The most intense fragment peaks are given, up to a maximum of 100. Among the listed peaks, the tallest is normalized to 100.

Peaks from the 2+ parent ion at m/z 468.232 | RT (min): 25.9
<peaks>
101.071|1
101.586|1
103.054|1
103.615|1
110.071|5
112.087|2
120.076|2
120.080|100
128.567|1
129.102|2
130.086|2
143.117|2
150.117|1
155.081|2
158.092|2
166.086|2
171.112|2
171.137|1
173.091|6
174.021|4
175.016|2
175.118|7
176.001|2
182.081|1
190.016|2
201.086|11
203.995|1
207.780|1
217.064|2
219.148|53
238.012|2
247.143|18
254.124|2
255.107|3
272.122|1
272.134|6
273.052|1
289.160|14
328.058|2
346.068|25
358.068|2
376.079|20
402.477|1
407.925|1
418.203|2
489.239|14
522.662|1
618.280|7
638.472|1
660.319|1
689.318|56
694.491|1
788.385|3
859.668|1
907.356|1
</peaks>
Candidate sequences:
1. FVAEAENR, 0.99
Formula: C40H62N12O14; Bond coverage: 7 of 7; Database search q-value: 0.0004; Measured neutral mass: 934.449 Da; Residues whose order the peaks leave open: none
Identified fragments: 120.080 (imm. F); 689.318 (y6); 219.148 (a2); 247.143 (b2); 289.160 (y2); 489.239 (y4); 201.086 (int. AE); 618.280 (y5); 175.118 (y1); 173.091 (int. AE-CO); 272.134 (y2-NH3); 788.385 (y7); 158.092 (y1-NH3); 143.117 (int. VA-CO); 418.203 (y3); 112.087 (imm. R-NH3); 171.112 (int. VA); 272.122 (int. AEA)

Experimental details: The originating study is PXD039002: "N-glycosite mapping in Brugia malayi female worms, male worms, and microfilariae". The specimen is from Brugia malayi. The sample: material: whole worms; time: adult female; treatment: PNGase F deglycosylation in 18O water; extract: total tryptic peptides (no enrichment). Proteins were subjected to digestion with trypsin. The peptide ions were fragmented by HCD; the mass spectrometer was Q Exactive.